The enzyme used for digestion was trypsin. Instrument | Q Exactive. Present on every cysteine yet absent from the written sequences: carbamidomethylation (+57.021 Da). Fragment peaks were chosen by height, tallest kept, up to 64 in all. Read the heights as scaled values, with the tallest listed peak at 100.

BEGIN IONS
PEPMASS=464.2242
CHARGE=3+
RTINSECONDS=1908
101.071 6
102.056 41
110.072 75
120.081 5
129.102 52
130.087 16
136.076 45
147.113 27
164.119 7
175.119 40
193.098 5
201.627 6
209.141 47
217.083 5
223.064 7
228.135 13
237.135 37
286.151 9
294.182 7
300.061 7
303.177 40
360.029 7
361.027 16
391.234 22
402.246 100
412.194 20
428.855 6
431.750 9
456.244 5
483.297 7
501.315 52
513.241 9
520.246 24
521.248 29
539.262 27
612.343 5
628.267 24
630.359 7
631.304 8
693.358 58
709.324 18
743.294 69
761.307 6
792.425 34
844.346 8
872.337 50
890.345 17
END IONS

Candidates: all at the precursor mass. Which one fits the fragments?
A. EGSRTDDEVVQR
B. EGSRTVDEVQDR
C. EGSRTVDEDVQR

A, namely EGSRTDDEVVQR.

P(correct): 0.99
Ion assignments: 101.071 imm Q; 102.056 a1; 175.119 y1; 201.627 y3^2; 217.083 int. TD; 228.135 int. VQ; 286.151 y2-NH3; 303.177 y2; 402.246 y3; 412.194 b4-H2O; 456.244 int. EVVQ; 501.315 y4; 513.241 b5-H2O; 612.343 y5-H2O; 628.267 b6-H2O; 630.359 y5; 631.304 y11^2; 743.294 b7-H2O; 761.307 b7; 872.337 b8-H2O; 890.345 b8